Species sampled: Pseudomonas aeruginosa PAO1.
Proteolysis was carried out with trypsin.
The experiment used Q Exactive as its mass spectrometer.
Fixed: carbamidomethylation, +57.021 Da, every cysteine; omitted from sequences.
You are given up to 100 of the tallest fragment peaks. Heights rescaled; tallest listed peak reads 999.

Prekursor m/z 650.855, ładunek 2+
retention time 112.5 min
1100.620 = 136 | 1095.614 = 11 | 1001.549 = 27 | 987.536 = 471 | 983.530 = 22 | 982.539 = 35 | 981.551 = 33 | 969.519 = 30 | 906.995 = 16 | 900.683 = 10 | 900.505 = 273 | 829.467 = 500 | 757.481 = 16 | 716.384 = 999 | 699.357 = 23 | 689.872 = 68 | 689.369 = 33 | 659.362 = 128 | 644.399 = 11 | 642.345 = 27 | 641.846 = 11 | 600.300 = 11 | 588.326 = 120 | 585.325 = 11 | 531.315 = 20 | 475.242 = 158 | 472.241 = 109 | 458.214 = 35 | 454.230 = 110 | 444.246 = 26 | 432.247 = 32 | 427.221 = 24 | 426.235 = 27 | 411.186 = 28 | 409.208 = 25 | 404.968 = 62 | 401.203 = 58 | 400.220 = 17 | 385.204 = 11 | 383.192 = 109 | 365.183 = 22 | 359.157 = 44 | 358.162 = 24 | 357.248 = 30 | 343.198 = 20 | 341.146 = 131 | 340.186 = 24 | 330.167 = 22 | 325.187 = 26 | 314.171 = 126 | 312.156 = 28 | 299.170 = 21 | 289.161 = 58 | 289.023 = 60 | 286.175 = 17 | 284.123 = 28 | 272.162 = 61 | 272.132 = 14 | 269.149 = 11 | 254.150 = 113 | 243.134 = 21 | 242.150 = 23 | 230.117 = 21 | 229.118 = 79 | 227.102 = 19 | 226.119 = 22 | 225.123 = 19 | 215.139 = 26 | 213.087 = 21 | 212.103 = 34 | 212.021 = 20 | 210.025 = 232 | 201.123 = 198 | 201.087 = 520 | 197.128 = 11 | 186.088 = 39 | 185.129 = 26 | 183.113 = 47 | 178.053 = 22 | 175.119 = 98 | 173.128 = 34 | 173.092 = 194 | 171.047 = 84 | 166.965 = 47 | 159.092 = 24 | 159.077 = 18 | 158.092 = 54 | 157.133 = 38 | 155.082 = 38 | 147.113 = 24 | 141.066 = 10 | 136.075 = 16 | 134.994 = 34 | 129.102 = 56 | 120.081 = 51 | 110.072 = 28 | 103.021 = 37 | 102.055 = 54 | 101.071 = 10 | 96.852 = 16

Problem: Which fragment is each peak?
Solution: 102.055: imm(E), 141.066: int(SA-H2O), 157.133: int(AI-CO), 158.092: y1-NH3, 159.077: int(SA), 159.092: imm(W), 173.092: a2, 173.128: int(LS-CO), 175.119: y1, 183.113: int(LS-H2O), 185.129: int(AI), 201.087: b2, 201.123: int(LS), 215.139: int(EL-CO), 225.123: int(EL-H2O), 242.150: int(AIG), 243.134: int(EL), 254.150: int(LSA-H2O), 272.132: y2-NH3, 272.162: int(LSA), 286.175: a3, 289.161: y2, 312.156: int(ELS-H2O), 314.171: b3, 330.167: int(ELS), 383.192: b4-H2O, 401.203: b4, 444.246: a5, 454.230: b5-H2O, 458.214: y3-NH3, 472.241: b5, 475.242: y3, 585.325: b6, 588.326: y4, 641.846: precursor-H2O 2+, 642.345: b7, 659.362: y5, 699.357: y6-NH3, 716.384: y6, 829.467: y7, 900.505: y8, 969.519: y9-H2O, 987.536: y9, 1100.620: y10

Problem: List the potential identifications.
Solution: {"AELSAIGAIWNR": "99%"}

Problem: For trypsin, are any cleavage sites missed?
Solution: Zero.